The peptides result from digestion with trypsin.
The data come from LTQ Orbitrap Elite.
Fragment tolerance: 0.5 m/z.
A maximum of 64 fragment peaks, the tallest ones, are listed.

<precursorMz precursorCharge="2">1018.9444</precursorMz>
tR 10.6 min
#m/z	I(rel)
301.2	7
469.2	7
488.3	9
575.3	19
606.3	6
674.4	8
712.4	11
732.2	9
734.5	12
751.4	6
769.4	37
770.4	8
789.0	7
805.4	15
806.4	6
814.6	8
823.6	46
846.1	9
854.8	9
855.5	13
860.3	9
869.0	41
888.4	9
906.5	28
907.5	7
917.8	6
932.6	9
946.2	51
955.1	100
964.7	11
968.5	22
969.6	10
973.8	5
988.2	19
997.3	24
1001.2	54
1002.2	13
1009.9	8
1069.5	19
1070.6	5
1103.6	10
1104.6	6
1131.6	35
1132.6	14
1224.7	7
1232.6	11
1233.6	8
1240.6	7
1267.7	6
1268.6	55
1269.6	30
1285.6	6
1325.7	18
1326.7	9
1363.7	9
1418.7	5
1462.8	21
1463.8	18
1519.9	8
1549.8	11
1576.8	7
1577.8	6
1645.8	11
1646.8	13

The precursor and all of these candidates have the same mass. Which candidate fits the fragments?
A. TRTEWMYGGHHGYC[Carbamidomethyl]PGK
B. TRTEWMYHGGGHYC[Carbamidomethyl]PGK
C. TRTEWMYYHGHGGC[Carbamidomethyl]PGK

C fits best. Ion types: b and y; matched: 15 for A, 15 for B and 24 for C.

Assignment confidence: 99%
Peaks accounted for: {"y3": 301.2, "y6": 575.3, "y7": 712.4, "y8": 769.4, "y9": 906.5, "y10": 1069.5, "y11": 1232.6, "y12": 1363.7, "y13": 1549.8, "b4": 488.3, "b5": 674.4, "b6": 805.4, "b7": 968.5, "b8": 1131.6, "b9": 1268.6, "b10": 1325.7, "b11": 1462.8, "b12": 1519.9, "b13": 1576.8, "b13++": 789.0, "b14++": 869.0, "b16++": 946.2, "y9-H2O": 888.4, "a9": 1240.6, "precursor-H2O++": 1009.9, "y8 iso1": 770.4, "b6 iso1": 806.4, "y9 iso1": 907.5, "b7 iso1": 969.6, "y10 iso1": 1070.6, "b8 iso1": 1132.6, "y11 iso1": 1233.6, "b9 iso1": 1269.6, "b10 iso1": 1326.7, "b11 iso1": 1463.8, "b13 iso1": 1577.8}